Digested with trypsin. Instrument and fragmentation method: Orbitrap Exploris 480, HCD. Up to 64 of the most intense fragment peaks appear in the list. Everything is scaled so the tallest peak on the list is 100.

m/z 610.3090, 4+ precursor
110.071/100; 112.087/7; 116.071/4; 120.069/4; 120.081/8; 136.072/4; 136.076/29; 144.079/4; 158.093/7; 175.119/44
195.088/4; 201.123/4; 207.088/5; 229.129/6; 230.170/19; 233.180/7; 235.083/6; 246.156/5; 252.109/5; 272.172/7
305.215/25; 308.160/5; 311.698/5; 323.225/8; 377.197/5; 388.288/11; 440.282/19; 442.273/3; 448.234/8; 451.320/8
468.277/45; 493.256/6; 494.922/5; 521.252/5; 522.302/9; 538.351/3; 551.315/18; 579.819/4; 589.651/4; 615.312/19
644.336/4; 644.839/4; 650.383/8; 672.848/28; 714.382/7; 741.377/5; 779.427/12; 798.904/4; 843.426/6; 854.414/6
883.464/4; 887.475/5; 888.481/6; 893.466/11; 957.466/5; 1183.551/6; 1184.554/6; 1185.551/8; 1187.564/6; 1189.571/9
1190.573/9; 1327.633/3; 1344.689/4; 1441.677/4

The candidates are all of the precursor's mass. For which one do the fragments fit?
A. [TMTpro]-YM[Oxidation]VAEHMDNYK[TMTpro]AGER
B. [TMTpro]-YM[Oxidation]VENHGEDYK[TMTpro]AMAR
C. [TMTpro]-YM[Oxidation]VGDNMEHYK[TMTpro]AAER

[TMTpro]-YM[Oxidation]VENHGEDYK[TMTpro]AMAR (B). Number of matched b and y ions: 4 for A, 15 for B and 4 for C.

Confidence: firm, 99%
Marked peaks:
175.119  y1
246.156  y2
377.197  y3
448.234  y4
522.302  y6^2+
579.819  y7^2+
644.336  y8^2+
1344.689  y9
672.848  y9^2+
741.377  y10^2+
468.277  b1
615.312  b2
714.382  b3
843.426  b4
957.466  b5
158.093  y1-NH3
229.129  y2-NH3
854.414  y12-NH3^2+
551.315  b2-CH4SO
650.383  b3-CH4SO
779.427  b4-CH4SO
893.466  b5-CH4SO
440.282  a1
195.088  int(HG)
252.109  int(NH)
110.071  imm(H)
112.087  imm(R-NH3)
136.076  imm(Y)
305.215  tag ion
644.839  y8^2+ 13C